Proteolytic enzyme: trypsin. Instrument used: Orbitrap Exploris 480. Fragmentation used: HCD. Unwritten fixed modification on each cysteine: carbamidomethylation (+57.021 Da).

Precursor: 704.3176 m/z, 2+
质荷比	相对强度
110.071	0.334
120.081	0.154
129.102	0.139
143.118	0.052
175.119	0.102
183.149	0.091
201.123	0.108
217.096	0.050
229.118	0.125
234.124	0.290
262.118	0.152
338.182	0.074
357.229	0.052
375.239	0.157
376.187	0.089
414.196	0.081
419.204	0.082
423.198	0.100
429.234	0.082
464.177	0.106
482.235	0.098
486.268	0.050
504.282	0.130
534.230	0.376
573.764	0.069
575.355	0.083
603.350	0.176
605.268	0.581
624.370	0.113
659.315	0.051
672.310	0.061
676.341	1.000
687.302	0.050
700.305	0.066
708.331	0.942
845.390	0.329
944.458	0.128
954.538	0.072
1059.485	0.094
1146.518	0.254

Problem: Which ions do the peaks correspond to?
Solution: y_1+ +R 175.119, y_4+ +YGS 482.235, y_6+ +PE 708.331, y_7+ +H 845.390, y_7++ 423.198, y_8+ +V 944.458, y_9+ +D 1059.485, y_10+ +S 1146.518, y_10++ 573.764, b_2+ +NF 262.118, b_4+ +SD 464.177, b_6+ +VH 700.305, y_7-H2O++ 414.196, a_2+ 234.124, a_6+ 672.310, imm H 110.071, imm F 120.081

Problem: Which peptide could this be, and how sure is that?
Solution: NFSDVHPEYGSR
Estimated probability: 0.99

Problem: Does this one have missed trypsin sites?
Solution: No site was missed.